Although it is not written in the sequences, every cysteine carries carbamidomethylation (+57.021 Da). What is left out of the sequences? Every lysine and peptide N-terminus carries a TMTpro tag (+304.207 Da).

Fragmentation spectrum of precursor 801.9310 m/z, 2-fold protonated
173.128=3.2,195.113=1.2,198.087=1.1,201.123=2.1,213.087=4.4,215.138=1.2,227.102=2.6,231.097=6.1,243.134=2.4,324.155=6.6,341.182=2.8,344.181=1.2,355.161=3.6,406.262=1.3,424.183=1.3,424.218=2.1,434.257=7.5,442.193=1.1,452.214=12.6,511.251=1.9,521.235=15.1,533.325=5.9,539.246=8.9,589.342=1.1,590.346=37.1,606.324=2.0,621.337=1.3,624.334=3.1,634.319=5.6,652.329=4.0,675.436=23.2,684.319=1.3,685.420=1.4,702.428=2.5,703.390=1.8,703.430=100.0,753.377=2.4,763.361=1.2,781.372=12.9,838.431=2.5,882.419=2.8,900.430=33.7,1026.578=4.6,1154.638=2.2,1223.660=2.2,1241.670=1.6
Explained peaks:
y8: 900.43
b1: 434.26
b2: 533.33
b3: 590.35
b4: 703.43
b7: 1026.58
b8: 1154.64
b9: 1241.67
y2-H2O: 231.10
y3-H2O: 344.18
y8-H2O: 882.42
b4-H2O: 685.42
b9-H2O: 1223.66
a1: 406.26
a4: 675.44
int SL-CO: 173.13
int PP: 195.11
int SL: 201.12
int LE-CO: 215.14
int PE: 227.10
int LE: 243.13
int PPE: 324.16
int PEQ: 355.16
int PEQS: 442.19
int PPEQ: 452.21
int PPEQS: 539.25
int PPEQSL: 652.33
int PEQSLE: 684.32
Leading candidate: EVGIPPEQSLET - 99%
Modifications: only the fixed ones
Elemental formula: C64[13C]7H116N14[15N]2O25
Theoretical neutral mass: 1601.8473 Da
Precursor error: +0.1 ppm
Explained intensity: 81%
Bonds covered: 7 of 11
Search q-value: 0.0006
Observed mass: 1601.847 Da
Termini: one end was not made by the enzyme
Order taken from the database: P5-E7, L10-T12

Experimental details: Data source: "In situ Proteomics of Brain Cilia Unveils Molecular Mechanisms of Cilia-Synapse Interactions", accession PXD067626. The specimen is from Mus musculus. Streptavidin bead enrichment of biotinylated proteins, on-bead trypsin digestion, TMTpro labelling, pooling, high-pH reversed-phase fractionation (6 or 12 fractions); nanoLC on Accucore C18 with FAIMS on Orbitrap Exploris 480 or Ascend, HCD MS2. The sample: extract: streptavidin-enriched biotinylated proteins; fraction: fraction 1. Protease: trypsin. Fragmentation type: HCD.